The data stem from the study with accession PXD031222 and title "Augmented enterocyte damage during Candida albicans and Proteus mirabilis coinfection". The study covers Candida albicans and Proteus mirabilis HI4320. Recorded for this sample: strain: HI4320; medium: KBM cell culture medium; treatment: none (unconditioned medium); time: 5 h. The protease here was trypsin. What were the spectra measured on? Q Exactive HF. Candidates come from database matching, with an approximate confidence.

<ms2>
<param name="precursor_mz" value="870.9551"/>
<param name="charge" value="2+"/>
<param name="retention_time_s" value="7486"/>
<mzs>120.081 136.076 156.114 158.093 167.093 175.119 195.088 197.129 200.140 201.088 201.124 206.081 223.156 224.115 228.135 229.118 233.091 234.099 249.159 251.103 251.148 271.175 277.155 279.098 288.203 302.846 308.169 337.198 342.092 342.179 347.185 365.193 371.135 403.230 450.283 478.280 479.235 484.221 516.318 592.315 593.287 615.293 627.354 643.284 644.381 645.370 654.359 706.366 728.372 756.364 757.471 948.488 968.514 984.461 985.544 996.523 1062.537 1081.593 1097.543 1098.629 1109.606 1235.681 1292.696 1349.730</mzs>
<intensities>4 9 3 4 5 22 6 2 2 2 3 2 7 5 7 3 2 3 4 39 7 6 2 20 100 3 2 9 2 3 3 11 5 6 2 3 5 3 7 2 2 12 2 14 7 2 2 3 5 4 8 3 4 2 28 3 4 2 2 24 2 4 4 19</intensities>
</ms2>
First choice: DYIGGHLNNLQLDLR
Match probability: 99%
Monoisotopic mass: 1739.8955 Da
Precursor error: +0.1 ppm
Backbone bonds with an ion: 12 of 14
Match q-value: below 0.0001
Protein: ATP synthase subunit a (atpB, B4F0E1)
Precursor neutral mass: 1739.896 Da
Stretches of unproven order: D1-Y2
Fragment ions:
136.076 → Y immonium
158.093 → y(1)-NH3
167.093 → int. GH-CO
175.119 → y(1)
195.088 → int. GH
200.140 → int. LN-CO
201.124 → int. LD-CO
223.156 → int. HL-CO
228.135 → int. LN
229.118 → int. LD
249.159 → int. YI-CO
251.103 → a(2)
251.148 → int. HL
271.175 → y(2)-NH3
277.155 → int. YI
279.098 → b(2)
288.203 → y(2)
342.179 → int. LNN
365.193 → int. HLN
403.230 → y(3)
479.235 → int. HLNN
484.221 → b(9)-NH3^2
516.318 → y(4)
615.293 → a(6)
627.354 → y(5)-NH3
643.284 → b(6)
644.381 → y(5)
728.372 → a(7)
756.364 → b(7)
968.514 → y(8)-NH3
984.461 → b(9)
985.544 → y(8)
1081.593 → y(9)-NH3
1097.543 → b(10)
1098.629 → y(9)
1235.681 → y(10)
1292.696 → y(11)
1349.730 → y(12)